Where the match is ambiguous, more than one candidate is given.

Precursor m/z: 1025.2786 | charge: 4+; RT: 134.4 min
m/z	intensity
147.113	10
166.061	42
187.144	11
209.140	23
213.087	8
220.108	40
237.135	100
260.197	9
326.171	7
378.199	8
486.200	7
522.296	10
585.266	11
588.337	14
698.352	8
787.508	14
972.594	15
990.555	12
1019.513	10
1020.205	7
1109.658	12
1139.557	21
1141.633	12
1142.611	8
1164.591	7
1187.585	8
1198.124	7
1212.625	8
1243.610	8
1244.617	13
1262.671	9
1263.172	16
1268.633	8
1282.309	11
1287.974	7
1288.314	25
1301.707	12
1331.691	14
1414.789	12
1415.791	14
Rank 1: VHPDLC[Carbamidomethyl]VIW[Dioxidation]VDAHTDINTPLTTSSGNLHGQPVAFLLK (30%)
Precursor neutral mass: 4097.085 Da
Interpreted peaks:
147.113	10	y1
166.061	42	unknown
187.144	11	y3^2
209.140	23	a2
213.087	8	unknown
220.108	40	unknown
237.135	100	b2
260.197	9	y2
326.171	7	int(PDL)
378.199	8	unknown
486.200	7	int(PDLC[Carbamidomethyl])
522.296	10	unknown
585.266	11	int(PDLC[Carbamidomethyl]V)
588.337	14	unknown
698.352	8	int(PDLC[Carbamidomethyl]VI)
787.508	14	y7
972.594	15	y9
990.555	12	y19^2
1019.513	10	unknown
1020.205	7	unknown
1109.658	12	y10
1139.557	21	unknown
1141.633	12	unknown
1142.611	8	unknown
1164.591	7	unknown
1187.585	8	unknown
1198.124	7	unknown
1212.625	8	unknown
1243.610	8	unknown
1244.617	13	unknown
1262.671	9	y24^2
1263.172	16	y24^2+i
1268.633	8	unknown
1282.309	11	unknown
1287.974	7	y35^3
1288.314	25	y35^3+i
1301.707	12	unknown
1331.691	14	unknown
1414.789	12	unknown
1415.791	14	unknown

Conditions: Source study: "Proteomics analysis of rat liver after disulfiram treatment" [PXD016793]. The sample was taken from Rattus norvegicus. Sample conditions: strain: Sprague-Dawley; material: liver; treatment: disulfiram; dose: 100 mg/kg body weight; medium: standard diet; time: 12 weeks. Enzyme: trypsin. Fragment spectra were generated by HCD and measured on Q Exactive.